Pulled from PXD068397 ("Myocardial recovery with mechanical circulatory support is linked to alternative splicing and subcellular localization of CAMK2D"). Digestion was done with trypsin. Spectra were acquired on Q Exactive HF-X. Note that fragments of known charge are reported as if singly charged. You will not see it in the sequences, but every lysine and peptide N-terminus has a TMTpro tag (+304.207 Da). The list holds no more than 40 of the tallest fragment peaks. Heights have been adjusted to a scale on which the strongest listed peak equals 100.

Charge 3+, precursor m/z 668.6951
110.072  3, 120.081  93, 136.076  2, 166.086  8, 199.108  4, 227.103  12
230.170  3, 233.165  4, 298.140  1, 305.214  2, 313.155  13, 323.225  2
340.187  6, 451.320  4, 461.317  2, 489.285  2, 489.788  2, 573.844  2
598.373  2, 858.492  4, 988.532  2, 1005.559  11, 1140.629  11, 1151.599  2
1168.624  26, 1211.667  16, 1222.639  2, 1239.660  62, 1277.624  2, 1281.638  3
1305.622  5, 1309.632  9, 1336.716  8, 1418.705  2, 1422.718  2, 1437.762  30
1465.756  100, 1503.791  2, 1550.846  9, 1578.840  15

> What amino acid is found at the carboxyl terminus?
Residue: phenylalanine (F).

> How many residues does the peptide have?
A total of 13 residues.

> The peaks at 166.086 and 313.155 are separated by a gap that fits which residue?
The difference is 147.069, which corresponds to phenylalanine (F), residue mass 147.068.

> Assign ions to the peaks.
166.086 → y1
313.155 → y2
461.317 → b1
598.373 → b2
858.492 → b4
1005.559 → b5
1168.624 → b6
1239.660 → b7
1336.716 → b8
1465.756 → b9
1578.840 → b10
988.532 → b5-NH3
1151.599 → b6-NH3
1222.639 → b7-NH3
1140.629 → a6
1211.667 → a7
1437.762 → a9
1550.846 → a10
199.108 → int PE-CO
227.103 → int PE
298.140 → int APE
340.187 → int PEL
110.072 → imm. H
120.081 → imm. F
136.076 → imm. Y
305.214 → cleaved tag

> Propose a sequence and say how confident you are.
RHPYFYAPELLFF, confident